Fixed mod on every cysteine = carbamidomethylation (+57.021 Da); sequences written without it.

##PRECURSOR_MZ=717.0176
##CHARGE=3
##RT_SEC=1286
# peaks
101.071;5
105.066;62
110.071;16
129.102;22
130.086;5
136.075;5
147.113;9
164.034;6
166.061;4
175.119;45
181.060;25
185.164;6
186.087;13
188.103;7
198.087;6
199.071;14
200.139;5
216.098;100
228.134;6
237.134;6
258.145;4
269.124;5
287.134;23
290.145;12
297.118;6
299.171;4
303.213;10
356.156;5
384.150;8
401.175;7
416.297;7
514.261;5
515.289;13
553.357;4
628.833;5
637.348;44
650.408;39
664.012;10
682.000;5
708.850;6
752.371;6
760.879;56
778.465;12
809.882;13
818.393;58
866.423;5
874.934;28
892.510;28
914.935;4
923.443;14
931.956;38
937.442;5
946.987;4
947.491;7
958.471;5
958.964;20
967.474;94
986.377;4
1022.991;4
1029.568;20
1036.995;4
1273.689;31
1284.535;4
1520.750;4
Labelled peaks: 216.098 = b2, 967.474 = y16^2+, 818.393 = y13^2+, 760.879 = y12^2+, 175.119 = y1, 637.348 = y10^2+, 650.408 = y5, 931.956 = y15^2+, 1273.689 = y10, 874.934 = y14^2+, 892.510 = y7, 287.134 = b3, 958.964 = y16-NH3^2+, 1029.568 = y8, 110.071 = immonium H, 199.071 = b2-NH3, 923.443 = y15-NH3^2+, 515.289 = y8^2+, 186.087 = int(AN), 809.882 = y13-NH3^2+, 778.465 = y6, 303.213 = y2, 384.150 = b4-NH3, 401.175 = b4, 416.297 = y3, 188.103 = a2, 752.371 = y12-NH3^2+, 708.850 = y11-NH3^2+, 228.134 = int(NL), 198.087 = b2-H2O, 958.471 = y16-H2O^2+, 514.261 = b5, 101.071 = immonium Q, 200.139 = y3-NH3^2+, 866.423 = y14-NH3^2+, 269.124 = b3-H2O, 628.833 = y10-NH3^2+, 553.357 = y4, 1520.750 = y12, 299.171 = int(ANL), 1022.991 = y17-NH3^2+
Assignment: SQANLDSCPFHNQPHLKR
Certainty: very strong, 99%
Theoretical neutral mass: 2148.0283 Da
Precursor error: +1.2 ppm
Backbone bonds with an ion: 14 of 17

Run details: Proteolytic enzyme: trypsin. MS instrument: Q Exactive HF-X.